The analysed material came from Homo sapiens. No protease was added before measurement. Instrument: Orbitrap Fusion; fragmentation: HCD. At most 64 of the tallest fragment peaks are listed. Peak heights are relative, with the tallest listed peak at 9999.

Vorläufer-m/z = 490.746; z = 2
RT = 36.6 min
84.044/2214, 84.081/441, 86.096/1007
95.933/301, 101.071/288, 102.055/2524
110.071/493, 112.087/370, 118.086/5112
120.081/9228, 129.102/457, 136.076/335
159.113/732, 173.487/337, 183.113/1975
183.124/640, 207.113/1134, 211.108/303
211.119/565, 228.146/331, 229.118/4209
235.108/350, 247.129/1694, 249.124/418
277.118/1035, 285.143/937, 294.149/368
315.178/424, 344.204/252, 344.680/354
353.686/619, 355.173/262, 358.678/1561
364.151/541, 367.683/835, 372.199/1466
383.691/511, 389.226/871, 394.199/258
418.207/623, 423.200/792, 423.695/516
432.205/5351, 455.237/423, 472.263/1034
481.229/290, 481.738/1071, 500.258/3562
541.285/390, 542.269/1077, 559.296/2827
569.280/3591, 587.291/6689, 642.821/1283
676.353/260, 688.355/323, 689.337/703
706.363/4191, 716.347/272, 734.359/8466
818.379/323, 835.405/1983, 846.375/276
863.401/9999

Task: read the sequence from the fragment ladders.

Precursor (2+) at m/z 490.746: neutral mass 979.477 Da.

The y-ion series, read from the C-terminus, with a start of 19.018 (water plus a proton):
y1 118.086: +99.068 = V
y2 247.129: +129.043 = E
y3 394.199: +147.070 = F
y4 481.229: +87.030 = S
End of the y ladder to MH+: 499.26 = a gap that this step does not resolve

b series, reading in from the N-terminus, initial value a proton (1.007):
b2 228.146: +227.139 = tentatively A + R, or L/I + N, or Q + V, order unknown
b3 315.178: +87.032 = S
b4 372.199: +57.021 = G
b5 500.258: +128.059 = Q
b6 587.291: +87.033 = S
b7 734.359: +147.068 = F
b8 863.401: +129.042 = E
Beyond the last b ion, up to the whole peptide (MH+, less water): 99.07 = V

These steps get as far as (227.139 Da)SGQSFEV, leaving the gaps open.

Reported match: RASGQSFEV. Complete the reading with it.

The gap of 227.139 is RA, calculated 227.138.
Whole peptide: calculated 979.472 Da, measured 979.477.

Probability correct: 99%
Labelled peaks:
m/z 863.401: b8
m/z 120.081: Imm-F
m/z 734.359: b7
m/z 587.291: b6
m/z 432.205: b8^2
m/z 118.086: y1
m/z 229.118: y2-18
m/z 706.363: a7
m/z 569.280: b6-18
m/z 500.258: b5
m/z 559.296: a6
m/z 102.055: Imm-E
m/z 84.044: Imm-E-18
m/z 835.405: a8
m/z 247.129: y2
m/z 358.678: b7-18^2
m/z 372.199: b4
m/z 207.113: internal SF-28
m/z 481.738: precursor-18^2
m/z 277.118: internal FE
m/z 472.263: a5
m/z 285.143: b6-18^2
m/z 367.683: b7^2
m/z 423.200: b8-18^2
m/z 211.119: b2-17
m/z 364.151: internal SFE
m/z 423.695: b8-17^2
m/z 315.178: b3
m/z 249.124: internal FE-28
m/z 112.087: Imm-R-17
m/z 294.149: b6^2
m/z 235.108: internal SF
m/z 228.146: b2
m/z 481.229: y4
m/z 101.071: Imm-Q
m/z 846.375: b8-17
m/z 716.347: b7-18
m/z 355.173: b4-17
m/z 394.199: y3
m/z 344.204: a4